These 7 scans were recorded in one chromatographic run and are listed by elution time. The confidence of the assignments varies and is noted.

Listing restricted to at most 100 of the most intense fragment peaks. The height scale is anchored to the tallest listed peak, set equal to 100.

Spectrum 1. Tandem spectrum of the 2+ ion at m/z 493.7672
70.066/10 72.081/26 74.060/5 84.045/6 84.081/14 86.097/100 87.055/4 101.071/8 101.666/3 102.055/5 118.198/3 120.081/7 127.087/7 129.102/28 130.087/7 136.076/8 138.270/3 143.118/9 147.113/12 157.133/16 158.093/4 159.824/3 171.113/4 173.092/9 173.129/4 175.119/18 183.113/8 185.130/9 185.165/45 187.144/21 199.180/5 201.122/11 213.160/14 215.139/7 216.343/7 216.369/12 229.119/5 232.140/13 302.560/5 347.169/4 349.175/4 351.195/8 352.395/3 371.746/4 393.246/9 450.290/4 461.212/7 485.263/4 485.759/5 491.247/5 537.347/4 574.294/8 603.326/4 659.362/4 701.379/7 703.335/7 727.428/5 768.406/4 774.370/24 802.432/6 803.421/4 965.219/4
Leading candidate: LVAEINN(deam)GR
P(correct): 98%
Monoisotopic mass: 985.5193 Da; Taxon: Craspedostauros australis; Precursor neutral mass: 985.520 Da
Matched peaks: 72.08 -> imm. V, 84.05 -> imm. E-H2O, 86.10 -> imm. L/I, 87.06 -> imm. N, 102.06 -> imm. E, 143.12 -> int VA-CO, 158.09 -> y1-NH3, 171.11 -> int VA, 175.12 -> y1, 185.17 -> a2, 213.16 -> b2, 232.14 -> y2, 347.17 -> y3, 461.21 -> y4, 574.29 -> y5, 703.34 -> y6, 774.37 -> y7

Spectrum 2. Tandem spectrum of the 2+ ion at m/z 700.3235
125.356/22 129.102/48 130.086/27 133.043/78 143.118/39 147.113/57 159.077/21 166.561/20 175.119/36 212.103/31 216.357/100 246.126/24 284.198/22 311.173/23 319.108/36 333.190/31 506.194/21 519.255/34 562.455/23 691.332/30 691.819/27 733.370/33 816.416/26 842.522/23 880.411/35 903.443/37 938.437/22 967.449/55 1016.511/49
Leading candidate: SAC(cam)LSM(ox)TIADTGR at M+1
P(correct): 99%
Monoisotopic mass: 1397.6279 Da; Precursor neutral mass: 1398.632 Da (M+1 peak)
Matched peaks: 133.04 -> imm. C(cam), 159.08 -> b2, 175.12 -> y1, 319.11 -> b3, 333.19 -> y3, 519.26 -> y5, 733.37 -> y7, 816.42 -> y8-CH4SO, 880.41 -> y8, 967.45 -> y9

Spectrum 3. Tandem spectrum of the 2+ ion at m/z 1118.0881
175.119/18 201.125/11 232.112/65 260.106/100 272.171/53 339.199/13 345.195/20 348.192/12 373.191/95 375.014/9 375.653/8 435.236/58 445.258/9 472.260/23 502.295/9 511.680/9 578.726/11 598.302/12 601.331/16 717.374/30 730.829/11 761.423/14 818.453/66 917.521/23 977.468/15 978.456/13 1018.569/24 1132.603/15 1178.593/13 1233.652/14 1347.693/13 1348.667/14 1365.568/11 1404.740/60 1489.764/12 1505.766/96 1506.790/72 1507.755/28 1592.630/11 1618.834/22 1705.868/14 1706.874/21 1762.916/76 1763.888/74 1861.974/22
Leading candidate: C(cam)VIVGSITGNTNTVGGGLVYPR at M+1
P(correct): 99%
Monoisotopic mass: 2233.1525 Da; Precursor neutral mass: 2234.162 Da (M+1 peak)
Matched peaks: 175.12 -> y1, 201.13 -> int SI, 232.11 -> a2, 260.11 -> b2, 272.17 -> y2, 345.20 -> a3, 373.19 -> b3, 435.24 -> y3, 472.26 -> b4, 598.30 -> b6-H2O, 761.42 -> y7, 818.45 -> y8, 917.52 -> y9, 1018.57 -> y10, 1132.60 -> y11, 1233.65 -> y12, 1347.69 -> y13, 1404.74 -> y14, 1505.77 -> y15, 1618.83 -> y16, 1705.87 -> y17, 1706.87 -> y17 isotope, 1762.92 -> y18, 1861.97 -> y19

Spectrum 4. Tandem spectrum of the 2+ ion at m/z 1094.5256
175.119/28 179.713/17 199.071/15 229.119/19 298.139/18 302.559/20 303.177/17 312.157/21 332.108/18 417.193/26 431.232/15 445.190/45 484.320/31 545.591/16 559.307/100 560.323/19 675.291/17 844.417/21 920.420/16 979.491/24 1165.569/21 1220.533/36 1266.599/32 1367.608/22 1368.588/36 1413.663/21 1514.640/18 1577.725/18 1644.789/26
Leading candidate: DTVEVTEFTADYGSLPDLSK at M+1
P(correct): 90%
Monoisotopic mass: 2186.0267 Da; Taxon: Craspedostauros australis; Precursor neutral mass: 2187.037 Da (M+1 peak)
Matched peaks: 199.07 -> b2-H2O, 298.14 -> b3-H2O, 417.19 -> a4, 445.19 -> b4, 559.31 -> y5, 979.49 -> y9, 1165.57 -> y11, 1266.60 -> y12, 1413.66 -> y13

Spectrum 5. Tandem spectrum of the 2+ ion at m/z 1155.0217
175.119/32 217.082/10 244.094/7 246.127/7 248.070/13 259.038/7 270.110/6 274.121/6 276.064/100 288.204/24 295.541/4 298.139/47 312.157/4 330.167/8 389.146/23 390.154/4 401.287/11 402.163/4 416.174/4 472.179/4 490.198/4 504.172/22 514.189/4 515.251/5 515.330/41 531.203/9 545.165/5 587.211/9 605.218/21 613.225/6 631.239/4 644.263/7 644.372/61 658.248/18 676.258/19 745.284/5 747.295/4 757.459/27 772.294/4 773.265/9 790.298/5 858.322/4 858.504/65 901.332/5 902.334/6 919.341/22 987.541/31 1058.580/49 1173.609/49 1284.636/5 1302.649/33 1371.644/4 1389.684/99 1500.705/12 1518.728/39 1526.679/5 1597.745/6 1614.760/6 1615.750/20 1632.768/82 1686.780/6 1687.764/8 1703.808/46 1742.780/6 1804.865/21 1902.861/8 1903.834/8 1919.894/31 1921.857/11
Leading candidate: DC(cam)IDTANESEDAETIENLLR at M+1
P(correct): 99%
Monoisotopic mass: 2307.0172 Da; Taxon: Craspedostauros australis; Precursor neutral mass: 2308.029 Da (M+1 peak)
Matched peaks: 175.12 -> y1, 217.08 -> int DT, 244.09 -> int NE, 246.13 -> int C(cam)I-CO, 248.07 -> a2, 274.12 -> int C(cam)I, 276.06 -> b2, 288.20 -> y2, 312.16 -> int IDT-H2O, 330.17 -> int IDT, 389.15 -> b3, 401.29 -> y3, 402.16 -> int DTAN, 416.17 -> int TANE, 490.20 -> int C(cam)IDT, 504.17 -> b4, 515.33 -> y4, 587.21 -> b5-H2O, 605.22 -> b5, 644.37 -> y5, 658.25 -> b6-H2O, 676.26 -> b6, 757.46 -> y6, 772.29 -> b7-H2O, 790.30 -> b7, 858.50 -> y7, 901.33 -> b8-H2O, 902.33 -> b8-H2O isotope, 919.34 -> b8, 987.54 -> y8, 1058.58 -> y9, 1173.61 -> y10, 1284.64 -> y11-H2O, 1302.65 -> y11, 1389.68 -> y12, 1500.71 -> y13-H2O, 1518.73 -> y13, 1614.76 -> y14-H2O, 1615.75 -> y14-NH3, 1632.77 -> y14, 1686.78 -> y15-NH3, 1703.81 -> y15, 1804.87 -> y16, 1902.86 -> y17-NH3, 1919.89 -> y17

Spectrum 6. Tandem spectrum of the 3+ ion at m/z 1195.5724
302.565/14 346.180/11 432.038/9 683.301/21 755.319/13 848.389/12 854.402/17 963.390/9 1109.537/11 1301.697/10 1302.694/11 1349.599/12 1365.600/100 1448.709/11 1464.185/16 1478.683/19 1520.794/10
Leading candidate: GLVDSGEPFVFKPN(deam)GEADFVIPTGFDTGTGADNGR
P(correct): 50%
Competing matches: GLVDSGEPFVFKPNGEADFVIPTGFDTGTGADNGR at M+1, 10%
Precursor neutral mass: 3583.695 Da
Matched peaks under the best match: 346.18 -> y3, 683.30 -> y14(2+), 848.39 -> y9, 854.40 -> y17-NH3(2+), 1365.60 -> y14, 1464.19 -> y28(2+), 1478.68 -> y15

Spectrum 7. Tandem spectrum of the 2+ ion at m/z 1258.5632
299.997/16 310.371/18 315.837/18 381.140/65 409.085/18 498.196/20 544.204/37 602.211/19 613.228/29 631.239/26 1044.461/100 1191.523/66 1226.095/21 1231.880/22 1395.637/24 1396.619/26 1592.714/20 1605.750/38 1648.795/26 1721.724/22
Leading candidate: QPGDYSFDPLGFFPEDEAAQER at M+1
P(correct): 60%
Precursor neutral mass: 2515.112 Da (M+1 peak)
Matched peaks: 381.14 -> b4-NH3, 544.20 -> b5-NH3, 631.24 -> b6-NH3, 1044.46 -> y9, 1191.52 -> y10, 1395.64 -> y12, 1605.75 -> y14

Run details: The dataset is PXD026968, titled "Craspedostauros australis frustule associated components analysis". The sample under study is from Craspedostauros australis. Sample details: material: frustule (cell wall) extract. Proteins were subjected to digestion with trypsin. Acquisition instrument: Q Exactive HF.